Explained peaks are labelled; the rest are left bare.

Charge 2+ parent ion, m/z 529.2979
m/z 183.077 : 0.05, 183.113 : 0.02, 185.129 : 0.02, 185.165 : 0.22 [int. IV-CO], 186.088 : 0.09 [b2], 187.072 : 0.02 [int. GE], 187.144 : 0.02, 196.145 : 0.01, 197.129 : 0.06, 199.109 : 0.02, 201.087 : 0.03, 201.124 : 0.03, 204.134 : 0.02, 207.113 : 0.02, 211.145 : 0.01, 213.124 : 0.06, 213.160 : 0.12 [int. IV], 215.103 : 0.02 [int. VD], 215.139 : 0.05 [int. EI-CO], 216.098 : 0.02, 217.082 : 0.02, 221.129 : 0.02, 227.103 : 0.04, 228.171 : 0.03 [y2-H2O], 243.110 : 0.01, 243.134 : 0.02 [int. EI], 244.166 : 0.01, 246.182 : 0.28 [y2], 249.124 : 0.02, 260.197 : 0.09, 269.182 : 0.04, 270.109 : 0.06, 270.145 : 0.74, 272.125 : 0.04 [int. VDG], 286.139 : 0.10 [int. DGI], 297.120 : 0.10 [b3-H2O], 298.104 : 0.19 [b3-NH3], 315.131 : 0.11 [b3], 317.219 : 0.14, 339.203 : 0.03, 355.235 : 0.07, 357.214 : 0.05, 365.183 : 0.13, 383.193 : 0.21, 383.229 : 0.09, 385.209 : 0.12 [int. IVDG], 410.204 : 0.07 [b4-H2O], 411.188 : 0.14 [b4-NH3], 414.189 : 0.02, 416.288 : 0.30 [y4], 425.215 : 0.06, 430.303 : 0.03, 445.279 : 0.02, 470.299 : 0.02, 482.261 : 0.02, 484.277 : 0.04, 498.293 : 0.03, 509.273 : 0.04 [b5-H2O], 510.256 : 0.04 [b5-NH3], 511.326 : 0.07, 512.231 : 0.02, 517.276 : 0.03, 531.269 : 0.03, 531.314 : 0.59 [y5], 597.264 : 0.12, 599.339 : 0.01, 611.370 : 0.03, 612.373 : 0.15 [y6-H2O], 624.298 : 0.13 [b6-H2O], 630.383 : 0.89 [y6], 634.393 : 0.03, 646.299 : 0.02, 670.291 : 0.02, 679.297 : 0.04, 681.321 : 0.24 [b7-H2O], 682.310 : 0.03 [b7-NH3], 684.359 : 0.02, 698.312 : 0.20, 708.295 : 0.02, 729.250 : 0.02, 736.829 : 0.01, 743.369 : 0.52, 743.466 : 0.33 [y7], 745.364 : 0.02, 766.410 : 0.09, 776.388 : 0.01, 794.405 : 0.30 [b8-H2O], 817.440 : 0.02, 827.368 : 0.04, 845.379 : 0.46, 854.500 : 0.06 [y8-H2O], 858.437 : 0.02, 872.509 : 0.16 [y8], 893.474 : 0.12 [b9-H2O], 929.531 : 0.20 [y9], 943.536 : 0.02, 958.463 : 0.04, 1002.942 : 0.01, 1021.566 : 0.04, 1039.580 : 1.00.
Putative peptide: QGEIVDGIVK
Confidence: 0.99
Modifications: none | Formula: C46H80N12O16 | Precursor mass error: -0.3 ppm | Explained intensity: 50% | Bond coverage: 7 of 9 | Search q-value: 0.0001 | Protein match: rRNA biogenesis protein RRP5 (RRP5, Q05022) | Residues: 1176-1185 | Species: Saccharomyces cerevisiae

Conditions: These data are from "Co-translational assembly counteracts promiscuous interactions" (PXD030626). Derived from Saccharomyces cerevisiae. The protease here was trypsin. MS/MS acquired on Orbitrap Fusion Lumos. Where isotope peaks gave a fragment's charge, it was converted to its singly charged m/z.